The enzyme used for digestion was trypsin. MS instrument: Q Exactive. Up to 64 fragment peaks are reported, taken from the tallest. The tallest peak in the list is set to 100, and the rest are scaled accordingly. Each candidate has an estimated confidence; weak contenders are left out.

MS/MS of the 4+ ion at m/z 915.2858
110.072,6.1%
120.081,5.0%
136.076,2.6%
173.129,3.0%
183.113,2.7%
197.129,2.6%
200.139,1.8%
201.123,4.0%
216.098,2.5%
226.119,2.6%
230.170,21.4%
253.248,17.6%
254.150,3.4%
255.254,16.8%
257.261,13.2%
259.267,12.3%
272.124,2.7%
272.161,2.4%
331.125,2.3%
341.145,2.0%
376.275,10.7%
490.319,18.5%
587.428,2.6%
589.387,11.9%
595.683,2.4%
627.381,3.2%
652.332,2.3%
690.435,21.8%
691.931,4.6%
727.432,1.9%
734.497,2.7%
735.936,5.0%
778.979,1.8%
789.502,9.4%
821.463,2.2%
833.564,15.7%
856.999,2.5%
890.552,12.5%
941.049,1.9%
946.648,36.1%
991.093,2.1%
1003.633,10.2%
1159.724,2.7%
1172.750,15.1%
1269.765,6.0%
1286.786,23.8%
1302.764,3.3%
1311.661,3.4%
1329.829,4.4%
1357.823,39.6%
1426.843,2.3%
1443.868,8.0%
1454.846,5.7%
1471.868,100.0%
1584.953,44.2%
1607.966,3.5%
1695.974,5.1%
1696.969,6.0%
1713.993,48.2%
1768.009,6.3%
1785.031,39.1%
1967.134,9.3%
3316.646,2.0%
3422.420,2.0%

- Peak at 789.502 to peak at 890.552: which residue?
  Gap 101.050: threonine (T), residue mass 101.048.

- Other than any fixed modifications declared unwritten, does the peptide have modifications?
  Yep: a TMT 6/10/11-plex tag on the N-terminus, a TMT 6/10/11-plex tag on K1 and a TMT 6/10/11-plex tag on K28.

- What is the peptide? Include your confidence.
  * [+229.1629]-K[+229.1629]FVLPENANIEAISAISQDGVLTVTVNK[+229.1629] (confidence 0.99)

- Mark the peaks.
  120.08 (Imm-F), 173.13 (internal-IS-28), 183.11 (internal-IS-18), 201.12 (internal-IS), 216.10 (internal-SQ), 230.17 (intact tag), 254.15 (internal-AIS-18), 272.12 (internal-DGV), 272.16 (internal-AIS), 331.13 (internal-SQD), 341.15 (internal-PEN), 376.28 (y(1)), 490.32 (y(2)), 587.43 (b(1)), 589.39 (y(3)), 690.44 (y(4)), 727.43 (b(9)-18^2+), 734.50 (b(2)), 789.50 (y(5)), 833.56 (b(3)), 890.55 (y(6)), 941.05 (b(13)-17^2+), 946.65 (b(4)), 1003.63 (y(7)), 1159.72 (y(9)), 1172.75 (b(6)), 1269.77 (b(7)-17), 1286.79 (b(7)), 1329.83 (a(8)), 1357.82 (b(8)), 1443.87 (a(9)), 1454.85 (b(9)-17), 1471.87 (b(9)), 1584.95 (b(10)), 1695.97 (b(11)-18), 1696.97 (b(11)-17), 1713.99 (b(11)), 1768.01 (b(12)-17), 1785.03 (b(12)), 1967.13 (b(14)-18)

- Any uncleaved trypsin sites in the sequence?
  Missed after K1; count 1.

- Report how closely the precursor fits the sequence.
  The calculated value is m/z 915.2813, and the resulting error is +4.9 ppm.